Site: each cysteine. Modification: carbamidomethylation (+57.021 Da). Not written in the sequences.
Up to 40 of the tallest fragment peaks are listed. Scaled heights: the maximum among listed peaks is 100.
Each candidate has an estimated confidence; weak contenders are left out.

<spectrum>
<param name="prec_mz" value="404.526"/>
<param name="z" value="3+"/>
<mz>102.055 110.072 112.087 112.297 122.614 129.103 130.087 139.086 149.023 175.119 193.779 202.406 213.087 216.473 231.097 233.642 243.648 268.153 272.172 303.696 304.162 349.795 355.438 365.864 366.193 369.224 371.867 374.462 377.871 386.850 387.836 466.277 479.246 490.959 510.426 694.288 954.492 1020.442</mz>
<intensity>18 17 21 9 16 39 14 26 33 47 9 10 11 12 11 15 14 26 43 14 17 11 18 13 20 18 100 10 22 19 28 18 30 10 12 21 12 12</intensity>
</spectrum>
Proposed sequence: unassigned
Neutral mass: 1210.556 Da

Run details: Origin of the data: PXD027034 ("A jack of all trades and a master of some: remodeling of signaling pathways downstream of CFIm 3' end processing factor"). The biological material was derived from Homo sapiens. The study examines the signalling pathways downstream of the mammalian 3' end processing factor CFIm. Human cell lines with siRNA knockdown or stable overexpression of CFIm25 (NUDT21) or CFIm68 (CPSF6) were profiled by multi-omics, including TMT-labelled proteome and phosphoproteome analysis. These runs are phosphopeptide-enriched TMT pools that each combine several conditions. What were the spectra measured on? Q Exactive HF.